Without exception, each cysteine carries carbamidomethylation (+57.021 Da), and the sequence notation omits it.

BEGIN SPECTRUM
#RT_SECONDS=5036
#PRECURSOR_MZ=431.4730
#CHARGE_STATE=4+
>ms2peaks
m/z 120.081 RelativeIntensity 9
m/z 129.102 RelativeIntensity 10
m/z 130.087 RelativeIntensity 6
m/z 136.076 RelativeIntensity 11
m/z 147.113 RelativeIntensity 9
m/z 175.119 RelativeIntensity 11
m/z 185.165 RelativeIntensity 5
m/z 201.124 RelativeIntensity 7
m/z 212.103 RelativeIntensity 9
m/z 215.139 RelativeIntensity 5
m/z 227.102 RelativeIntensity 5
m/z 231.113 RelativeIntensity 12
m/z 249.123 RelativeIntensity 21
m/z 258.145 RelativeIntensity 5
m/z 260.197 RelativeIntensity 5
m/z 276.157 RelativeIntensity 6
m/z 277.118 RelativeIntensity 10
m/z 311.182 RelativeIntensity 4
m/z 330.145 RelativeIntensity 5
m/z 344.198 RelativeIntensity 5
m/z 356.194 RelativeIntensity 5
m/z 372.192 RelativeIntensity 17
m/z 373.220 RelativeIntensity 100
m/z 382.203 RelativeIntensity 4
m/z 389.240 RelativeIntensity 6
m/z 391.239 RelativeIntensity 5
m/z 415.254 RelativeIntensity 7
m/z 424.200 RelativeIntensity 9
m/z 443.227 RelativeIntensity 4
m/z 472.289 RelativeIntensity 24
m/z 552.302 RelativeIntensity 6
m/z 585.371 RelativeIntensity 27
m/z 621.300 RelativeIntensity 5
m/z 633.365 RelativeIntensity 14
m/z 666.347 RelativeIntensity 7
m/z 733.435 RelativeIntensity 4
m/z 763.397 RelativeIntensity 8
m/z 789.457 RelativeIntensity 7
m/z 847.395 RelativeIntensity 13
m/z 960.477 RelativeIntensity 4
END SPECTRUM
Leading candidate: KPHEEPEIPNYLEK
Conf.: 0.99
Modified residues: none | Molecular formula: C78H119N19O25 | Calculated mass: 1721.8625 Da | Bond coverage: 8 of 13
Annotated peaks: 147.11 -> y1 +K, 276.16 -> y2 +E, 389.24 -> y3 +L, 552.30 -> y4 +Y, 666.35 -> y5 +N, 763.40 -> y6 +P, 382.20 -> y6++, 621.30 -> b5, 847.40 -> b7 +PE, 424.20 -> b7++, 960.48 -> b8 +I, 129.10 -> y1-H2O, 130.09 -> y1-NH3, 258.15 -> y2-H2O, 136.08 -> imm(Y)

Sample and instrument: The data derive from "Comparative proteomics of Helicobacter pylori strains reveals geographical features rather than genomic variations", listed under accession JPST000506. Recorded for this sample: organism: Helicobacter pylori. For digestion, trypsin was used.